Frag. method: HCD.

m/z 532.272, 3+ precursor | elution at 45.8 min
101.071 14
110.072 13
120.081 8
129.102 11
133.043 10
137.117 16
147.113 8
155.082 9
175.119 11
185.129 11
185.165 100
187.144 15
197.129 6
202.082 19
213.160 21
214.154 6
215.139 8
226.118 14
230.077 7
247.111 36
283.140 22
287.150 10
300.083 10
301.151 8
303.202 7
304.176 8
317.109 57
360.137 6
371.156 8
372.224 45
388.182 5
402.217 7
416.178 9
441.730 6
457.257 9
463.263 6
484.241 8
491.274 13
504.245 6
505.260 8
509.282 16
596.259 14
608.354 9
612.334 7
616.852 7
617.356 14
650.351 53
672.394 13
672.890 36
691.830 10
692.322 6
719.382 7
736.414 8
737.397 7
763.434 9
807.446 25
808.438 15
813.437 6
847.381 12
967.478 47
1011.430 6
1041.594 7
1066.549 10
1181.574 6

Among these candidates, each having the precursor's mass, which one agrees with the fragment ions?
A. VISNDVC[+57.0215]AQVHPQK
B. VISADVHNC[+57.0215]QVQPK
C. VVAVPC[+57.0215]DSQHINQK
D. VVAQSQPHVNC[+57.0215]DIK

Option: A; peptide: VISNDVC[+57.0215]AQVHPQK. Matched b and y ions: 12 for A, 4 for B, 1 for C and 1 for D.

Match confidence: 99%
Peak assignments:
imm(Q)	101.071
imm(H)	110.072
y1-H2O	129.102
imm(C(cam))	133.043
y1	147.113
a2	185.165
b2	213.160
internal-SND	317.109
y3	372.224
internal-SNDV	416.178
y8++	484.241
y4-H2O	491.274
y4	509.282
y5	608.354
y12++	691.830
y6-NH3	719.382
y6	736.414
y7	807.446
y8	967.478
y9	1066.549
y10	1181.574